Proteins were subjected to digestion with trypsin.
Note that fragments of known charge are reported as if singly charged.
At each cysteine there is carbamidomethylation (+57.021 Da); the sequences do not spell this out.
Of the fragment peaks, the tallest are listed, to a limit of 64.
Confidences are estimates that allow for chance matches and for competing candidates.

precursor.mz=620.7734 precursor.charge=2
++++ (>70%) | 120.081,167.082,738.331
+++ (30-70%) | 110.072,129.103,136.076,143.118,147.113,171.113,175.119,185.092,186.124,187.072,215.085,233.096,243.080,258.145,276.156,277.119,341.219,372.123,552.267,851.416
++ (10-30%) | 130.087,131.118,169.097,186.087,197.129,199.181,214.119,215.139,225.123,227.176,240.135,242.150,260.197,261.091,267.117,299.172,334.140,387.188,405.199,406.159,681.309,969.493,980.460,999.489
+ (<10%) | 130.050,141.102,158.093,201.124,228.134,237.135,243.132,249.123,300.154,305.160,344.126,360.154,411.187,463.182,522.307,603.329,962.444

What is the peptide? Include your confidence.
EMELGEFEEK
Posterior probability: 99%

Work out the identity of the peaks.
120.08 [immonium F]; 738.33 [y6]; 233.10 [a2]; 129.10 [y1-H2O]; 147.11 [y1]; 243.08 [b2-H2O]; 276.16 [y2]; 851.42 [y7]; 552.27 [y4]; 258.15 [y2-H2O]; 277.12 [int. EF]; 143.12 [int. LG-CO]; 372.12 [b3-H2O]; 187.07 [int. GE]; 171.11 [int. LG]; 130.09 [y1-NH3]; 261.09 [b2]; 387.19 [y3-H2O]; 980.46 [y8]; 334.14 [int. GEF]; 215.14 [int. EL-CO]; 405.20 [y3]; 406.16 [int. EFE]; 225.12 [int. EL-H2O]; 681.31 [y5]; 463.18 [int. GEFE]; 249.12 [int. EF-CO]; 300.15 [int. ELG]; 243.13 [int. EL]; 962.44 [y8-H2O]